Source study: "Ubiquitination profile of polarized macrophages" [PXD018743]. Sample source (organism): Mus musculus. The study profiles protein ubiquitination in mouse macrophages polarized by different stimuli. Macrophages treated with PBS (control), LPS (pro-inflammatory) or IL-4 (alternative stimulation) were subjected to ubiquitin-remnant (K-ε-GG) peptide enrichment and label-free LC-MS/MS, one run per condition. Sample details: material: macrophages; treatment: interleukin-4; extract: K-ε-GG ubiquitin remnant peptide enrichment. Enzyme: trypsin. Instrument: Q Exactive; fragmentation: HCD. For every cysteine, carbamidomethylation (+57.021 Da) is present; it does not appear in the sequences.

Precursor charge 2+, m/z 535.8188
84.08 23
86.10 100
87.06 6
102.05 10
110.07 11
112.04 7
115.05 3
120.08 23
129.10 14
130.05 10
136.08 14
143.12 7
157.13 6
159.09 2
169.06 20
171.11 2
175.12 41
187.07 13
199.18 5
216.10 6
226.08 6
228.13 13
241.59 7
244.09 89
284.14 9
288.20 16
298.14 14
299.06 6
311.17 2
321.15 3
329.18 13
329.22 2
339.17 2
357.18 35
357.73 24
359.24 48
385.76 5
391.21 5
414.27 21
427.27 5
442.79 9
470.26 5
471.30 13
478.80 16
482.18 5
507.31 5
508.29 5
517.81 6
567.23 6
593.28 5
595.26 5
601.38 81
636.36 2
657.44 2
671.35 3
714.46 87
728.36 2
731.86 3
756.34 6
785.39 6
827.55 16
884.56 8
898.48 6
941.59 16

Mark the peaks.
175.12 [y1 +R] | 288.20 [y2 +L] | 359.24 [y3 +A] | 601.38 [y4 +K(+114.04)] | 714.46 [y5 +L] | 357.73 [y5(2+)] | 827.55 [y6 +L] | 414.27 [y6(2+)] | 884.56 [y7 +G] | 442.79 [y7(2+)] | 941.59 [y8 +G] | 471.30 [y8(2+)] | 130.05 [b1 +(+42.01)-S] | 187.07 [b2 +G] | 244.09 [b3 +G] | 357.18 [b4 +L] | 470.26 [b5 +L] | 169.06 [b2-H2O] | 226.08 [b3-H2O] | 339.17 [b4-H2O] | 102.05 [a1] | 216.10 [a3] | 329.18 [a4] | 87.06 [int. GG-CO] | 115.05 [int. GG] | 143.12 [int. GL-CO] | 171.11 [int. GL] | 228.13 [int. GGL] | 427.27 [int. LK(+114.04)A] | 86.10 [immonium L/I]

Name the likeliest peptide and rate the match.
(+42.01)-SGGLLK(+114.04)ALR (firm, 99%)

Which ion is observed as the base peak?
The signal at m/z 86.10 corresponds to immonium L/I, namely the immonium ion of leucine or isoleucine.

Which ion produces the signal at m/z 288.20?
The ion at m/z 288.20 is y2, corresponding to the last 2 residues (LR), charge 1+.